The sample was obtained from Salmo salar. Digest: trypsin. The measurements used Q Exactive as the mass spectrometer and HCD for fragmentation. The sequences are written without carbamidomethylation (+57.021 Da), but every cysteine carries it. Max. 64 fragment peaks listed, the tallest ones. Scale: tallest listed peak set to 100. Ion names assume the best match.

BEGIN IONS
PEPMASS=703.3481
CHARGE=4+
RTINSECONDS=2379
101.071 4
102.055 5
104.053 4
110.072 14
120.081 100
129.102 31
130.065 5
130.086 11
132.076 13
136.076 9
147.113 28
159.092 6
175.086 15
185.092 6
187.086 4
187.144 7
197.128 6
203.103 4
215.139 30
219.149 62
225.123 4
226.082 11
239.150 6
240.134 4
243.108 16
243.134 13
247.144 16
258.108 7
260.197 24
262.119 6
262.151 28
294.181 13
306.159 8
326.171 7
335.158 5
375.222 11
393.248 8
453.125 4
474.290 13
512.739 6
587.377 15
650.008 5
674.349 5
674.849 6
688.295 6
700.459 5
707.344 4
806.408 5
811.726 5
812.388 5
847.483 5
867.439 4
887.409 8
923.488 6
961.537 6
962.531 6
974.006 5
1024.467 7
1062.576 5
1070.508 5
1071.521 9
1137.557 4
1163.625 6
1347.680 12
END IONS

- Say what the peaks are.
  147.113 is y1; 294.181 is y2; 393.248 is y3; 197.128 is y3 2+; 887.409 is y7; 1024.467 is y8; 512.739 is y8 2+; 1137.557 is y9; 1347.680 is y11; 674.349 is y11 2+; 923.488 is y15 2+; 974.006 is y16 2+; 247.144 is b2; 1070.508 is b18 2+; 129.102 is y1-H2O; 130.086 is y1-NH3; 219.149 is a2; 187.144 is int(TL-CO); 215.139 is int(TL); 243.108 is int(NQ); 258.108 is int(QE); 262.119 is int(FN); 101.071 is Q immonium; 102.055 is E immonium; 104.053 is M immonium; 110.072 is H immonium; 120.081 is F immonium; 136.076 is Y immonium; 674.849 is y11 2+ isotope

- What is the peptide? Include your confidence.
  VFNQEDMTLEQKPIIHSEYDVFK
Estimated confidence: 0.99
Looks chimeric with: ELTTNM[Oxidation]IIVDLK/2 at m/z 703.38, with 243.134 is b2; 260.197 is y2; 375.222 is y3; 474.290 is y4; 587.377 is y5; 700.459 is y6; 961.537 is y8; 1062.576 is y9; 1163.625 is y10